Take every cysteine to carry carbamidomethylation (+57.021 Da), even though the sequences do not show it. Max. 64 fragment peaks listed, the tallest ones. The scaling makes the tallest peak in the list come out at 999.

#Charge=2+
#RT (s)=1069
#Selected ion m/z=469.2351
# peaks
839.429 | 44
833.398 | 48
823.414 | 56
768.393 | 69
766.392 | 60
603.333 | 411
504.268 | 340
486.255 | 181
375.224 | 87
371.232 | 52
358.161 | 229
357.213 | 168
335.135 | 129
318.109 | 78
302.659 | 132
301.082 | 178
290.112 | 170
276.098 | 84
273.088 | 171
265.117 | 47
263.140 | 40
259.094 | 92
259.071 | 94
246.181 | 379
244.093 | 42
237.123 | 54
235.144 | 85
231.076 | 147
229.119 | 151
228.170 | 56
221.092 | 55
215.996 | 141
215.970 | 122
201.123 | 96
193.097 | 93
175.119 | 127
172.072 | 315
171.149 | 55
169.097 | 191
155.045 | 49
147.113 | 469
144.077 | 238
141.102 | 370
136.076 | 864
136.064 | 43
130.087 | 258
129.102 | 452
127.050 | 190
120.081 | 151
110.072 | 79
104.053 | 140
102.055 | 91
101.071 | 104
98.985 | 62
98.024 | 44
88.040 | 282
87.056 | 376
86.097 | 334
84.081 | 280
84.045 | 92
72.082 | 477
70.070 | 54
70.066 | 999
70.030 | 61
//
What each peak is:
m/z 147.113: y1 +K
m/z 246.181: y2 +V
m/z 375.224: y3 +E
m/z 504.268: y4 +E
m/z 603.333: y5 +V
m/z 766.392: y6 +Y
m/z 823.414: y7 +G
m/z 172.072: b2 +NG
m/z 335.135: b3 +Y
m/z 129.102: y1-H2O
m/z 130.087: y1-NH3
m/z 228.170: y2-H2O
m/z 357.213: y3-H2O
m/z 486.255: y4-H2O
m/z 155.045: b2-NH3
m/z 318.109: b3-NH3
m/z 87.056: a1
m/z 144.077: a2
m/z 193.097: GY-CO internal
m/z 201.123: VE-CO internal
m/z 221.092: GY internal
m/z 229.119: VE internal
m/z 235.144: YV-CO internal
m/z 259.094: EE internal
m/z 263.140: YV internal
m/z 358.161: VEE internal
m/z 72.082: immonium V
m/z 84.045: immonium E-H2O
m/z 84.081: immonium K-NH3
m/z 102.055: immonium E
m/z 136.076: immonium Y
First choice: NGYVEEVK
Match probability: 99%
Formula: C41H64N10O15
Explained intensity: 58%
Source protein: Ectonucleoside triphosphate diphosphohydrolase (EmuJ_000828350, A0A068YEN9)
Location: 72-79
Order taken from the database: none

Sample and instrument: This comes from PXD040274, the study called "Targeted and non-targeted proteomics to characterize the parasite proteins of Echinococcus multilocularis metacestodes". Sample: Echinococcus multilocularis. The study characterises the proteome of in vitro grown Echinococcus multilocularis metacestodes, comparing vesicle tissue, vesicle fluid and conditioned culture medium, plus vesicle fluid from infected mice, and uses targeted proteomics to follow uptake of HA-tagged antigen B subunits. Conditions of this sample: material: metacestode vesicle tissue; method: nanoLC C18, Q Exactive, data-dependent label-free. Digestion enzyme: trypsin. Fragmented by HCD.